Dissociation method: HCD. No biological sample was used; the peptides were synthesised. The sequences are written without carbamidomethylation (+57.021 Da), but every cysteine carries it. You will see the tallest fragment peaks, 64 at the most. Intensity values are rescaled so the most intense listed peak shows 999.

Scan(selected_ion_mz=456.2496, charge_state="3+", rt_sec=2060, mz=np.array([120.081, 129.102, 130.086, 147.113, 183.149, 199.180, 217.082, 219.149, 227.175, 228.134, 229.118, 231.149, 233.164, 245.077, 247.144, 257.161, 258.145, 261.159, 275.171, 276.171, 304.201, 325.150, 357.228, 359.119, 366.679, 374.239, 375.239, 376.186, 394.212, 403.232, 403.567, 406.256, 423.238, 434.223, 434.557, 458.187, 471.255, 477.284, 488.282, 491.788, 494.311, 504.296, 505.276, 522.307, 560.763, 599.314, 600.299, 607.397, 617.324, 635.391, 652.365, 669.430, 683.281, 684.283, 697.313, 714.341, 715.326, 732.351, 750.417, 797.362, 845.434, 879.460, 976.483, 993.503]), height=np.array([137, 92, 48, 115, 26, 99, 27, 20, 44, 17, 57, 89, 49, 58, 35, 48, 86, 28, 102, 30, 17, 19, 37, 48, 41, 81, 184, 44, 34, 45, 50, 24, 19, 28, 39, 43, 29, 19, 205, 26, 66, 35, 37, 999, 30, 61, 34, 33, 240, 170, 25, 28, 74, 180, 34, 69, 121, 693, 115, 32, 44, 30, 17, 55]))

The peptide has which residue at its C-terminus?
The residue is lysine (K).

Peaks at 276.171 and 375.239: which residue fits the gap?
That is a gap of 99.068, so it matches valine (V) (residue mass 99.068).

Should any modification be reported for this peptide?
No modification to report.

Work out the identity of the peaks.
{"120.081": "F immonium", "129.102": "y1-H2O+", "130.086": "y1-NH3+", "147.113": "y1+", "217.082": "int. DE-CO", "219.149": "int. FV-CO", "228.134": "int. VQ", "229.118": "int. ID", "233.164": "int. FI-CO", "245.077": "int. DE", "247.144": "int. FV", "257.161": "y2-H2O+", "258.145": "y2-NH3+", "261.159": "int. FI", "275.171": "y2+", "276.171": "b2+", "357.228": "b3-H2O+", "359.119": "int. DEN", "366.679": "y6++", "374.239": "y3+", "375.239": "b3+", "376.186": "int. FID", "394.212": "int. FVF", "458.187": "int. DENV", "471.255": "y4-NH3+", "488.282": "y4+", "494.311": "a4+", "504.296": "b4-H2O+", "505.276": "b4-NH3+", "522.307": "b4+", "599.314": "y5-H2O+", "600.299": "y5-NH3+", "607.397": "a5+", "617.324": "y5+", "635.391": "b5+", "714.341": "y6-H2O+", "715.326": "y6-NH3+", "732.351": "y6+", "750.417": "b6+", "845.434": "y7+", "879.460": "b7+", "976.483": "b8-NH3+", "993.503": "b8+"}

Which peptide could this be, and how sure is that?
KFVFIDENVQK
Conf.: 0.99

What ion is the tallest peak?
m/z 522.307 is identified as b4+, representing the first 4 residues (KFVF), charge 1+.

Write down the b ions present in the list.
b2, b3, b4, b5, b6, b7 and b8.